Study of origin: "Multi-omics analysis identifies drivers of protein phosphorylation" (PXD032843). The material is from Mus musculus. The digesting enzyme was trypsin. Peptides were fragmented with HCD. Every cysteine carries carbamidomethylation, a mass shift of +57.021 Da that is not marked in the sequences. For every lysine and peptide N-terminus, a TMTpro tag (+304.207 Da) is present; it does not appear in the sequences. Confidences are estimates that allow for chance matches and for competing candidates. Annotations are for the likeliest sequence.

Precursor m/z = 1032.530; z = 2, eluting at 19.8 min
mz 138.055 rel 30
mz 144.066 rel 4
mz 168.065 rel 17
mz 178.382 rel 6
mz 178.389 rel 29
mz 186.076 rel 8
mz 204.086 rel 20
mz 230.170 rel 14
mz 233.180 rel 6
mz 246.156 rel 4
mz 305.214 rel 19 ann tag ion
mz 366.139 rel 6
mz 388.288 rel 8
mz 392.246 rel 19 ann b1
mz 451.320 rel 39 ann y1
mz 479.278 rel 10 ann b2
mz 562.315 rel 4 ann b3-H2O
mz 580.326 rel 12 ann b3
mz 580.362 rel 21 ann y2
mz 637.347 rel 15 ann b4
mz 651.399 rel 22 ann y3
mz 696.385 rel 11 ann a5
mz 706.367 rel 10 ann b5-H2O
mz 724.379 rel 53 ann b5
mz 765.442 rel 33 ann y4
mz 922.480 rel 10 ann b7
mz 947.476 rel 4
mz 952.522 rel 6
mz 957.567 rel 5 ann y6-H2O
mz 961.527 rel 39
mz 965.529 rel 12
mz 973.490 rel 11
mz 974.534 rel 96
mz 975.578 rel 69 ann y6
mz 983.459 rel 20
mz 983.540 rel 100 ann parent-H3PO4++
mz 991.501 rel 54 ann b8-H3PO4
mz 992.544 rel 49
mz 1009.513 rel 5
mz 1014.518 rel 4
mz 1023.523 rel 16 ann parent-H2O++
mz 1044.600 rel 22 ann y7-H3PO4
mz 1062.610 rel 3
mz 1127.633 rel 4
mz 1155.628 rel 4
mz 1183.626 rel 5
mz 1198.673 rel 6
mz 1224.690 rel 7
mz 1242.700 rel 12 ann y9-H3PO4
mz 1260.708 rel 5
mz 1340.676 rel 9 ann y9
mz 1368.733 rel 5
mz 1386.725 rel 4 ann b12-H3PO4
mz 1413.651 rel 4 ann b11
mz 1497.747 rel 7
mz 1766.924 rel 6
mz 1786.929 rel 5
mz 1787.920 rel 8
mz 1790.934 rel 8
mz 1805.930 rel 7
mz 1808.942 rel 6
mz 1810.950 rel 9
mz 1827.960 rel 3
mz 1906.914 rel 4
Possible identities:
  SSTGSPTS(+79.97)PINAEK	secure
Elemental formula: C72[13C]14H145N18[15N]4O33P | Monoisotopic mass: 2063.0433 Da | Order not fixed by the main ion series: P6-T7, P9-I10